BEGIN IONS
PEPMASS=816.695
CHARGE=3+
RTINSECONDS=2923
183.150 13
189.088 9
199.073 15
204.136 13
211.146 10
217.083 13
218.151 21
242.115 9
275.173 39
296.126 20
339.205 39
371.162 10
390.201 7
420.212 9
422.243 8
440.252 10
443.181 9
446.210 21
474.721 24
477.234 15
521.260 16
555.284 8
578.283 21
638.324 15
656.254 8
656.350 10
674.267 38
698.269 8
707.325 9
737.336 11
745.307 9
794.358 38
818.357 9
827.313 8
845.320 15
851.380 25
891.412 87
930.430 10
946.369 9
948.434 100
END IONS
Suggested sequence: ESPLQTPTEDGSEEPGSETSDAK[+57.0215] - speculative; or ESPLQTPTEDGSEEPGSETSD[+57.0215]AK - speculative
Neutral mass: 2447.063 Da
Ion assignments for the first candidate: y_9 (948.434), y_2 (275.173), int PLQ (339.205), y_7 (794.358), y_8 (851.380), y_9^2 (474.721), y_5 (578.283), b_3-H2O (296.126), y_4 (477.234), b_2-H2O (199.073), b_6-H2O (638.324), int PL-CO (183.150), y_1 (204.136), b_2 (217.083), int PLQT (440.252), int PL (211.146), y_9-H2O (930.430), a_2 (189.088), int PTED (443.181), y_6 (707.325), int PGS (242.115), b_5 (555.284), y_3 (390.201)

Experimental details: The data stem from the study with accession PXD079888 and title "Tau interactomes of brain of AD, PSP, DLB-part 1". Origin (species): Homo sapiens. Recorded for this sample: material: postmortem brain; clinical group: progressive supranuclear palsy; treatment: pull-down with T18 anti-misfolded tau antibody. Proteins were subjected to digestion with trypsin. The spectra come from Q Exactive, and fragmentation was by HCD.